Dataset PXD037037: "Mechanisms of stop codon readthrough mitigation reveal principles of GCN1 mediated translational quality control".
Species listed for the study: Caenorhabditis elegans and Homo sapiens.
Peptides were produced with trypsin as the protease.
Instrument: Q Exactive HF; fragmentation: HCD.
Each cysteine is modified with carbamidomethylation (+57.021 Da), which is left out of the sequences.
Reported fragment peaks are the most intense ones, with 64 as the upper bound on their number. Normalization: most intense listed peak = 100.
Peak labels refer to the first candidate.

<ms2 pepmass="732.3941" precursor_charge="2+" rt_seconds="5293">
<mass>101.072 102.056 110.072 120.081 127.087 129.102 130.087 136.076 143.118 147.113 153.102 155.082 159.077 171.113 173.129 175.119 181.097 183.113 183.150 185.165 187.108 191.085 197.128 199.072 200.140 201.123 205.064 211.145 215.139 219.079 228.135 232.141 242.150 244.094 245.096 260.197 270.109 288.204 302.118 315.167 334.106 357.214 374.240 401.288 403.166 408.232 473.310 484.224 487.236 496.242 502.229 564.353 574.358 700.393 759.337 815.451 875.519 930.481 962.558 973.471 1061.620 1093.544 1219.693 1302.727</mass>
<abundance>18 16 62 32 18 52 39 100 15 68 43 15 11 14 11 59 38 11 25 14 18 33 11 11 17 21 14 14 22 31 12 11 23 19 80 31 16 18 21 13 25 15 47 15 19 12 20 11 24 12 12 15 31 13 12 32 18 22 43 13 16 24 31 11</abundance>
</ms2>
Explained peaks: y1-H2O+ (129.102), y1-NH3+ (130.087), y1+ (147.113), b2-CH4SO+ (181.097), b2+ (245.096), y2+ (260.197), b3+ (302.118), internal TVN (315.167), y3-NH3+ (357.214), y3+ (374.240), b4+ (403.166), y4+ (473.310), b5-H2O+ (484.224), b5+ (502.229), y5+ (574.358), prec-CH4SO++ (700.393), b8-H2O+ (759.337), y8+ (875.519), y9+ (962.558), b10-H2O+ (973.471), y10+ (1061.620), y12+ (1219.693), y13-CH4SO+ (1302.727)
Suggested sequence: PM[+15.9949]GTVSSTITVNIK - 0.80; alternatively P[+15.9949]MGTVSSTITVNIK - 0.20
Localization is not certain.
Protein: IgGFc_binding domain-containing protein (dod-19, O61874); Location: 256-269